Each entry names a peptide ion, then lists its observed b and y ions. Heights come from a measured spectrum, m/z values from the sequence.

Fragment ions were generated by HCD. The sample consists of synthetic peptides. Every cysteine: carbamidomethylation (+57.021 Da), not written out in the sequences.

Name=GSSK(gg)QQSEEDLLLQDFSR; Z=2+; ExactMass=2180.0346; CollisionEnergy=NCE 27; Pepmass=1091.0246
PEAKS
175.119 [11%] y1
262.151 [15%] y2
409.219 [34%] y3
474.231 [19%] b4
524.246 [55%] y4
602.289 [31%] b5
652.305 [82%] y5
730.348 [33%] b6
765.389 [100%] y6
817.380 [13%] b7
854.413 [3%] y14++
878.473 [57%] y7
946.422 [15%] b8
975.482 [22%] y15++
991.557 [36%] y8
1018.998 [25%] y16++
1062.514 [13%] y17++
1075.465 [15%] b9
1106.584 [33%] y9
1190.492 [14%] b10
1235.627 [40%] y10
1303.576 [19%] b11
1364.669 [32%] y11
1416.660 [31%] b12
1451.701 [69%] y12
1529.744 [19%] b13
1579.760 [41%] y13
1657.803 [8%] b14
1707.818 [23%] y14
1772.830 [3%] b15
1919.898 [2%] b16
//

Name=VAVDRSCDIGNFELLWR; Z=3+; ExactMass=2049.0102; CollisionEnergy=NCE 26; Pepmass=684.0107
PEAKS
171.113 [54%] b2
175.119 [37%] y1
270.181 [9%] b3
361.198 [37%] y2
432.242 [11%] y6++
452.203 [30%] b8++
474.282 [44%] y3
508.745 [12%] b9++
537.256 [9%] b10++
574.317 [12%] y9++
587.366 [74%] y4
594.277 [21%] b11++
667.812 [27%] b12++
716.409 [81%] y5
732.333 [10%] b13++
863.477 [48%] y6
890.925 [25%] y14++
903.399 [84%] b8
940.460 [100%] y15++
975.978 [48%] y16++
977.520 [36%] y7
1016.483 [22%] b9
1034.542 [60%] y8
1073.504 [23%] b10
1187.547 [26%] b11
//

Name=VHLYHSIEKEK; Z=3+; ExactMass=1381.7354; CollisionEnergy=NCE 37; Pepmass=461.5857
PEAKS
147.113 [53%] y1
237.135 [100%] b2
325.674 [14%] b5++
350.219 [53%] b3
404.250 [28%] y3
435.738 [31%] y7++
513.282 [13%] b4
517.269 [18%] y8++
533.293 [33%] y4
573.811 [10%] y9++
646.377 [16%] y5
650.341 [7%] b5
733.409 [49%] y6
870.468 [18%] y7
//

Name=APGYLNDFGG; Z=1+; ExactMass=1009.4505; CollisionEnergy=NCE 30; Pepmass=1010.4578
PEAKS
169.097 [32%] b2
226.119 [44%] b3
280.129 [24%] y3
389.182 [100%] b4
502.266 [71%] b5
509.199 [9%] y5
616.309 [37%] b6
622.283 [18%] y6
731.336 [89%] b7
878.404 [17%] b8
939.421 [67%] y9
//

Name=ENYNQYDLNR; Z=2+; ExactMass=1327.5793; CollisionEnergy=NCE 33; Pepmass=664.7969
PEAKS
175.119 [24%] y1
244.093 [59%] b2
289.162 [33%] y2
402.246 [67%] y3
404.701 [1%] y6++
407.156 [11%] b3
461.723 [1%] y7++
517.273 [79%] y4
521.199 [6%] b4
543.254 [2%] y8++
649.258 [4%] b5
680.336 [100%] y5
808.395 [54%] y6
922.438 [66%] y7
1085.501 [36%] y8
//

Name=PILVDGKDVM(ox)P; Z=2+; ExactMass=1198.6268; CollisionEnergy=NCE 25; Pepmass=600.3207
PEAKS
116.071 [34%] y1
211.144 [73%] b2
263.106 [14%] y2
324.228 [52%] b3
423.297 [18%] b4
469.271 [4%] b9++
538.324 [11%] b5
542.789 [100%] b10++
551.794 [7%] y10++
662.318 [18%] y6
777.345 [33%] y7
838.467 [6%] b8
876.413 [36%] y8
937.535 [11%] b9
989.497 [67%] y9
1084.571 [28%] b10
1102.581 [6%] y10
//

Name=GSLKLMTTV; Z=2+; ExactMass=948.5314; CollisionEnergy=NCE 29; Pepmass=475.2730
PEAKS
118.086 [100%] y1
145.061 [13%] b2
219.134 [90%] y2
258.145 [9%] b3
386.240 [16%] b4
499.324 [37%] b5
630.364 [60%] b6
692.401 [22%] y6
731.412 [44%] b7
832.460 [31%] b8
//

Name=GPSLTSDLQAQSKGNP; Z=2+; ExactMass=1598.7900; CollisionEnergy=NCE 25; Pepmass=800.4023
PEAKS
116.071 [12%] y1
230.114 [6%] y2
242.114 [9%] b3
287.135 [3%] y3
355.198 [6%] b4
415.230 [6%] y4
456.245 [6%] b5
502.262 [12%] y5
630.321 [6%] y6
658.304 [6%] b7
685.849 [3%] b14++
701.358 [16%] y7
723.365 [6%] y14++
742.871 [100%] b15++
771.388 [6%] b8
829.416 [9%] y8
899.447 [9%] b9
942.500 [9%] y9
970.484 [6%] b10
1057.527 [6%] y10
1098.543 [6%] b11
1144.559 [12%] y11
1245.607 [16%] y12
1484.734 [3%] b15
//